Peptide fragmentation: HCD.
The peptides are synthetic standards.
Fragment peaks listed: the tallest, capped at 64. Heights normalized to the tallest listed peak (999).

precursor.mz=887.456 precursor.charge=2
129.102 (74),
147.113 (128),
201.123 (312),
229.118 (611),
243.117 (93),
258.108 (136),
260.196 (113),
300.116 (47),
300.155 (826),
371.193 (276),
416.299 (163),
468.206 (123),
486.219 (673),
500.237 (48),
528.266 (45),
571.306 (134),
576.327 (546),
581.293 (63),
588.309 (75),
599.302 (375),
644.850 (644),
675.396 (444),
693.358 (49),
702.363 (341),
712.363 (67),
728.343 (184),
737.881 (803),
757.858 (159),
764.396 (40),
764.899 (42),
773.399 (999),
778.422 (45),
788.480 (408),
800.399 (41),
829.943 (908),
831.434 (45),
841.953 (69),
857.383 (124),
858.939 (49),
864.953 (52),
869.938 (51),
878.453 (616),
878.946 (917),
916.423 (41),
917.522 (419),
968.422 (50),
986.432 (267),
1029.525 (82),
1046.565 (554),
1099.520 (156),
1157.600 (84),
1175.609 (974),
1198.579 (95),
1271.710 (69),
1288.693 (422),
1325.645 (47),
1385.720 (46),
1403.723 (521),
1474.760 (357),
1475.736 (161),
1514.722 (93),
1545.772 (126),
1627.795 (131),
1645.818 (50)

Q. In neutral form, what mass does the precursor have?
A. Neutral mass: 1772.897 Da; formula: (m/z − 1.00728) × 2.

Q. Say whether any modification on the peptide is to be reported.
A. Yes (carbamidomethylation on C12).

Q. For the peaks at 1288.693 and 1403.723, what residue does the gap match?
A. Subtraction gives 115.030, which matches the residue mass of aspartate (D) (115.027).

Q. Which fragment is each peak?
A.
mz,ion
147.113,y1+ +K
260.196,y2+ +L
416.299,y3+ +R
576.327,y4+ +C[+57.0215]
675.396,y5+ +V
788.480,y6+ +L
917.522,y7+ +E
1046.565,y8+ +E
1175.609,y9+ +E
588.309,y9++
1288.693,y10+ +I
644.850,y10++
1403.723,y11+ +D
702.363,y11++
1474.760,y12+ +A
737.881,y12++
773.399,y13++ +A
829.943,y14++ +L
229.118,b2+ +DL
300.155,b3+ +A
371.193,b4+ +A
486.219,b5+ +D
599.302,b6+ +I
728.343,b7+ +E
857.383,b8+ +E
986.432,b9+ +E
1099.520,b10+ +L
1198.579,b11+ +V
1514.722,b13+ +C[+57.0215]R
757.858,b13++
1627.795,b14+ +L
129.102,y1-H2O+
1157.600,y9-H2O+
1385.720,y11-H2O+
693.358,y11-H2O++
764.396,y13-H2O++
468.206,b5-H2O+
581.293,b6-H2O+
968.422,b9-H2O+
201.123,a2+
571.306,a6+
878.453,prec-H2O++
878.946,prec-NH3++
258.108,int. AAD
764.899,y13-H2O++ isotope

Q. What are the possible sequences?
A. {"DLAADIEEELVC[+57.0215]RLK": "99%"}

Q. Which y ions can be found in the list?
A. y1, y2, y3, y4, y5, y6, y7, y8, y9, y10, y11, y12, y13 and y14.